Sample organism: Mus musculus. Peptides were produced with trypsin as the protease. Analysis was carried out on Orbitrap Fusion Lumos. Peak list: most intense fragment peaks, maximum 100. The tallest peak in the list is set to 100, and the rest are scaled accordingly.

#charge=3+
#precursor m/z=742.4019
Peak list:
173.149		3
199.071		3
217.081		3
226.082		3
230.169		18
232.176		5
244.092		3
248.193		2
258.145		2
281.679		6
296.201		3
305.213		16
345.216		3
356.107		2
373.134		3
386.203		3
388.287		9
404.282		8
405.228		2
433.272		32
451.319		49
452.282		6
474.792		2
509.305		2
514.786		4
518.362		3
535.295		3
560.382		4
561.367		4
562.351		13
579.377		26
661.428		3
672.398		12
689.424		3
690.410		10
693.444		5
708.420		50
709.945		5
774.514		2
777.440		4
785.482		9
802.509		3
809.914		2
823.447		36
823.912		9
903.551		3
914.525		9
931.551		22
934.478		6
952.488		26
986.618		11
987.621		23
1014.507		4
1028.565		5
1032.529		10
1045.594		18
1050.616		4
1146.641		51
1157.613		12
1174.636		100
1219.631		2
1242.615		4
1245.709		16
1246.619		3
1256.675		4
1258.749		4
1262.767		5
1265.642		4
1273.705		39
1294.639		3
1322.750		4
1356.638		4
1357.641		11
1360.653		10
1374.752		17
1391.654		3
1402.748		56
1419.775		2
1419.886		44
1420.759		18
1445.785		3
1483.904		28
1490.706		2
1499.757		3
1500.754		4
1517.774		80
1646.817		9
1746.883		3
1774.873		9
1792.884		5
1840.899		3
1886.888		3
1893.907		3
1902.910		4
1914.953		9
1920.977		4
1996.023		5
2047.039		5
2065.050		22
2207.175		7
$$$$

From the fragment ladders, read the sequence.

With m/z 742.4019 and charge 3+, the precursor has a neutral mass of 2224.184 Da.

Here is the y series, read from the C-terminus and starting from water plus a proton (19.018):
y1 451.319: +432.301 = K(+304.21)
y2 579.377: +128.058 = Q
y3 708.420: +129.043 = E
y4 823.447: +115.027 = maybe D
y5 952.488: +129.041 = E
y 1294.639: +342.151 = a stretch that the mass alone does not identify
The gap from the last y ion to the whole peptide (MH+) is 930.55, which corresponds to a stretch that the mass alone does not identify

b ladder, read from the N-terminal end, beginning with a proton (1.007):
b1 404.282: +403.275 = V with the terminal +304.21
b2 560.382: +156.100 = R
b3 689.424: +129.042 = E
b4 802.509: +113.085 = L/I
b5 931.551: +129.042 = E
b6 1045.594: +114.043 = N
b7 1174.636: +129.042 = E
b8 1273.705: +99.069 = V
b9 1402.748: +129.043 = E
b10 1517.774: +115.026 = maybe D
b11 1646.817: +129.043 = E
b12 1774.873: +128.056 = Q
Last b ion to whole peptide (MH+, less water): 432.31 = K(+304.21)

Reading, N- to C-terminus: (tmtpro)-VRELENEVE{115.026}EQK(tmtpro) (unresolved stretches are given as masses). Any L could be I.

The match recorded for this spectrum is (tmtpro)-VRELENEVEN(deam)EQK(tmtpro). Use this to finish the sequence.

N(deam) accounts for the 115.026 gap (calc. 115.027).
Total: 2224.183 Da calculated, 2224.184 Da from the precursor.

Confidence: confident, 99%
Peak assignments:
451.32,y1
579.38,y2
708.42,y3
823.45,y4
952.49,y5
1294.64,y8
404.28,b1
560.38,b2
689.42,b3
345.22,b3^2+
802.51,b4
931.55,b5
1045.59,b6
1174.64,b7
1273.71,b8
1402.75,b9
1517.77,b10
1646.82,b11
823.91,b11^2+
1774.87,b12
561.37,y2-H2O
562.35,y2-NH3
281.68,y2-NH3^2+
690.41,y3-H2O
934.48,y5-H2O
672.40,b3-NH3
785.48,b4-NH3
914.53,b5-NH3
1028.57,b6-NH3
514.79,b6-NH3^2+
1157.61,b7-NH3
1256.68,b8-NH3
1499.76,b10-H2O
1500.75,b10-NH3
661.43,a3
774.51,a4
903.55,a5
1146.64,a7
1245.71,a8
1374.75,a9
1746.88,a12
226.08,internal EN-H2O
244.09,internal EN
373.13,internal ENE
305.21,whole tag